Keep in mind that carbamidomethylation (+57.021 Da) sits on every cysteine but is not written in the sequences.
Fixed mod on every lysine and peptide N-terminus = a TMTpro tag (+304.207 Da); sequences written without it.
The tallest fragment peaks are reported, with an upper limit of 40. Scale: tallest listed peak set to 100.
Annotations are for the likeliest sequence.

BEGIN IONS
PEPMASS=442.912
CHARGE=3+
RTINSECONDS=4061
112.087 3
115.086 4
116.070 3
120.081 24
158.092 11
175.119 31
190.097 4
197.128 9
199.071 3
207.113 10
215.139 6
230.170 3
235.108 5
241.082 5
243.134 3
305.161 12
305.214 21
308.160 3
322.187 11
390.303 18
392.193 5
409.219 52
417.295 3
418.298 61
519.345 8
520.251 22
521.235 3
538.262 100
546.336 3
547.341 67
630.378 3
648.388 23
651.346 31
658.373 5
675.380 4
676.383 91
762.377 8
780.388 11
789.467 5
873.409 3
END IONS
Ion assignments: 175.119 y1; 322.187 y2; 409.219 y3; 538.262 y4; 651.346 y5; 780.388 y6; 418.298 b1; 547.341 b2; 676.383 b3; 789.467 b4; 158.092 y1-NH3; 305.161 y2-NH3; 392.193 y3-NH3; 520.251 y4-H2O; 521.235 y4-NH3; 762.377 y6-H2O; 658.373 b3-H2O; 390.303 a1; 519.345 a2; 648.388 a3; 207.113 int SF-CO; 215.139 int EI-CO; 235.108 int SF; 243.134 int EI; 112.087 R-NH3 immonium; 120.081 F immonium; 305.214 intact tag
Peptide call: LEEIESFR
ID confidence: very high
Modified residues: only the fixed ones
Chemical formula: C53[13C]7H96N12[15N]2O19
Monoisotopic mass: 1325.7152 Da
Explained intensity: 93%
Bonds covered: 7 of 7
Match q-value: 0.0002
Measured neutral mass: 1325.714 Da

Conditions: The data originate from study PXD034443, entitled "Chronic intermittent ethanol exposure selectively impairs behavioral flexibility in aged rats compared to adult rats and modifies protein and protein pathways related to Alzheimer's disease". The analysed material came from Rattus norvegicus. Sample conditions: material: hippocampus; time: young adult (8 weeks old at start); tmt mix: ethanol gavage and water gavage rats; fraction: 17. The digesting enzyme was trypsin. Tandem mass spectra were obtained on Q Exactive HF.